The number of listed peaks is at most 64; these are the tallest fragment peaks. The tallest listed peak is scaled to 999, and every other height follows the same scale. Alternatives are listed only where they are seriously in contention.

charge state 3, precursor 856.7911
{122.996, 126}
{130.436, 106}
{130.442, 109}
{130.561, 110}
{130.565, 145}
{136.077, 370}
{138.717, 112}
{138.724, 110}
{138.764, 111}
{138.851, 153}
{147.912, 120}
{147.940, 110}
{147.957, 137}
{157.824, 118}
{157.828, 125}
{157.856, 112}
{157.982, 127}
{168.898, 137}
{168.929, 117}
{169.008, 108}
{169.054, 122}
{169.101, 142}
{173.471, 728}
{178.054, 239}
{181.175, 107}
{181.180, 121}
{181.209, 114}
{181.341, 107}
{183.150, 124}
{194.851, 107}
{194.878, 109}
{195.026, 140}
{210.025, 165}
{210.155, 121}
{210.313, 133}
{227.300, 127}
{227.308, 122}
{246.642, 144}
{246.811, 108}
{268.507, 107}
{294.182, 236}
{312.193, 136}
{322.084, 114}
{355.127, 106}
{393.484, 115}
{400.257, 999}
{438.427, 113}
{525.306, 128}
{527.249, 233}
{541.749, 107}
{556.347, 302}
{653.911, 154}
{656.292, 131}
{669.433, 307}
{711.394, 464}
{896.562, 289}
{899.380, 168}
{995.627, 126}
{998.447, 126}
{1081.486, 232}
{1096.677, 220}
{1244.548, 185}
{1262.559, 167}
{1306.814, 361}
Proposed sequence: SPQDVEDQVTYPLTVNLLGVPGVK
Assignment confidence: 90%
Mods: none
Monoisotopic mass: 2567.3483 Da
Share of listed intensity explained: 43%
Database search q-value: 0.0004
Organism: Kuenenia stuttgartiensis
Observed mass: 2567.351 Da
Stretches of unproven order: S1-V5, D7-Q8, T10-Y11, P12-L13, N16-L17, G19-V20, P21-K24
Explained peaks:
400.26 → y4
556.35 → y6
669.43 → y7
896.56 → y9
995.63 → y10
1096.68 → y11
1306.81 → y13
653.91 → y13²⁺
527.25 → b5
656.29 → b6
899.38 → b8
998.45 → b9
1262.56 → b11
1081.49 → b10-H2O
1244.55 → b11-H2O
294.18 → internal-PLT-H2O
312.19 → internal-PLT
525.31 → internal-PLTVN
136.08 → immonium Y

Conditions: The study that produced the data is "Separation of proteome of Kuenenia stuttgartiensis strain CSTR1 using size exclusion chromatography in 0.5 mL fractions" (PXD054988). The sample material stems from Candidatus Kuenenia stuttgartensis. The sample: run type: fraction series; strain: CSTR1; material: cell extract; extract: size exclusion fraction F4 (0.5 mL); fraction: F4. The proteins had been digested by trypsin. Peptides were fragmented with HCD and the spectra were recorded on Orbitrap Fusion.